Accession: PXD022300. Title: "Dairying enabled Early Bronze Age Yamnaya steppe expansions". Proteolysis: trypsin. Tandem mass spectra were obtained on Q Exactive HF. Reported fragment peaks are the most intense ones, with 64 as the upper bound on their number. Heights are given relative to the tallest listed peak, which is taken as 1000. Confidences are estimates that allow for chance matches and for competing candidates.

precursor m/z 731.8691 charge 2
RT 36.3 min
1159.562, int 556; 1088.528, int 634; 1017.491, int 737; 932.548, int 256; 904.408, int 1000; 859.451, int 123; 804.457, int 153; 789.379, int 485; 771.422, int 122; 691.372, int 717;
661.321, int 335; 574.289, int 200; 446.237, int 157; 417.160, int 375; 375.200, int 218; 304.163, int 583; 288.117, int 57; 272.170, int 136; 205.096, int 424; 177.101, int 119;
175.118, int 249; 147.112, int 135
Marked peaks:
| m/z | ion |
|---|---|
| 175.12 | y(1) +R |
| 272.17 | y(2) +P |
| 574.29 | y(6) |
| 661.32 | y(7) +S |
| 789.38 | y(8) +Q |
| 904.41 | y(9) +D |
| 1017.49 | y(10) +L |
| 1088.53 | y(11) +A |
| 1159.56 | y(12) +A |
| 205.10 | b(2) +GF |
| 304.16 | b(3) +V |
| 375.20 | b(4) +A |
| 446.24 | b(5) +A |
| 177.10 | a(2) |
Top hit: GFVAALDQSGGSTPR - 99%
Chemical formula: C62H99N19O22; Error: +1.7 ppm; Matched intensity: 75%; Specificity: one end was not made by the enzyme; Stretches of unproven order: G1-F2, G10-T13